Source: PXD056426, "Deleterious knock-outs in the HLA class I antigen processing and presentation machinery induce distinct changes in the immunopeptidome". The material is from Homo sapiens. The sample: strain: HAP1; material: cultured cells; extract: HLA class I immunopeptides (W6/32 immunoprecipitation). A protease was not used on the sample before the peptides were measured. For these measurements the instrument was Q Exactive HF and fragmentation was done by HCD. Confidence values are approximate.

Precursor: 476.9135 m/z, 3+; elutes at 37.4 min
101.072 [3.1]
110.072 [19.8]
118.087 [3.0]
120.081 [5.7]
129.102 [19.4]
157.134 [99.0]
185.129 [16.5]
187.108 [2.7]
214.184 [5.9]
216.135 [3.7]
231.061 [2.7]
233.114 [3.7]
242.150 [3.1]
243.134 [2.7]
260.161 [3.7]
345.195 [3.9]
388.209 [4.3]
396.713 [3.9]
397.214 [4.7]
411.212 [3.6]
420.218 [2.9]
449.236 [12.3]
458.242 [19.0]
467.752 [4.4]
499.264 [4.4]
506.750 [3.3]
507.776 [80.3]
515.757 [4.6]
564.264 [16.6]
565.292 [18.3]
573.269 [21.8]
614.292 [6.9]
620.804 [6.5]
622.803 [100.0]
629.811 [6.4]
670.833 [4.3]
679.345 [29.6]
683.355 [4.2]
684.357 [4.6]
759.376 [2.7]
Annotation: y1 +V (118.087); y2 +D (233.114); y6 (759.376); y7(2+) +R (458.242); y8(2+) +V (507.776); y9(2+) +D (565.292); y10(2+) +D (622.803); y11(2+) +L (679.345); b2 +AL (185.129); y7-18(2+) (449.236); y8-17(2+) (499.264); y10-17(2+) (614.292); y11-17(2+) (670.833); a2 (157.134); internal DD (231.061); Imm-Q (101.072)
Matches:
1. ALDDVRNRQQDV (prob. 99%)
PTMs: none; Matched intensity: 71%; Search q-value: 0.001; Source protein: E3 ubiquitin/ISG15 ligase TRIM25 (TRIM25, Q14258); Taxon: Homo sapiens; Neutral mass: 1427.719 Da